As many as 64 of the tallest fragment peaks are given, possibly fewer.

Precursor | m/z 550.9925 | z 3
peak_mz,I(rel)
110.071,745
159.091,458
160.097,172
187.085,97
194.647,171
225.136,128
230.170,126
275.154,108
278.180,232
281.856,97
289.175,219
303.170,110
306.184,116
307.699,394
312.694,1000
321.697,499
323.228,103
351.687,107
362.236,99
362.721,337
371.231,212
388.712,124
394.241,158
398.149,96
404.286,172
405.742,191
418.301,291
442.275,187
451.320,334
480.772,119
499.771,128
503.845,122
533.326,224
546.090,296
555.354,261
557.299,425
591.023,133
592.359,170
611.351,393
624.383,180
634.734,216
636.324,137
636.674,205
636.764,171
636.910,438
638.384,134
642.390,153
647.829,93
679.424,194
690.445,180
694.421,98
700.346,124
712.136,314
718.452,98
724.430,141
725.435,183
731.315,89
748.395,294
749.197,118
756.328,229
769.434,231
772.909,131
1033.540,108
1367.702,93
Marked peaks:
mz,ion
451.320,y1 +K[TMTpro]
611.351,y2 +C[Carbamidomethyl]
306.184,y2²⁺
724.430,y3 +L
362.721,y3²⁺
418.301,b1 +[TMTpro]-L
555.354,b2 +H
278.180,b2²⁺
642.390,b3 +S
321.697,b3²⁺
371.231,b4²⁺ +V
624.383,b3-H2O
312.694,b3-H2O²⁺
110.071,imm H
159.091,imm W
Best match: [TMTpro]-LHSVWLC[Carbamidomethyl]K[TMTpro]
Estimated confidence: high
Modified residues: a TMTpro tag on the N-terminus, carbamidomethylation on C7 and a TMTpro tag on K8
Precursor mass error: -1.0 ppm
Backbone bonds with an ion: 7 of 7
Taxon: Homo sapiens
Residues the ladder does not order: none

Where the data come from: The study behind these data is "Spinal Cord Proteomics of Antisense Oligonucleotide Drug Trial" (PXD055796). Organism of origin: Homo sapiens. Post-mortem spinal cord tissue from C9orf72 ALS patients treated with the antisense oligonucleotide BIIB078, untreated C9orf72 ALS cases and controls was profiled by global proteomics to assess target engagement and proteome changes. Samples were TMT-multiplexed in two batches, each fractionated offline by high-pH reversed-phase chromatography. Sample details: run type: fraction series; material: spinal cord tissue; extract: high-pH reversed-phase peptide fraction; fraction: 43. The peptides result from digestion with trypsin. The measurements used Orbitrap Astral as the mass spectrometer and HCD for fragmentation.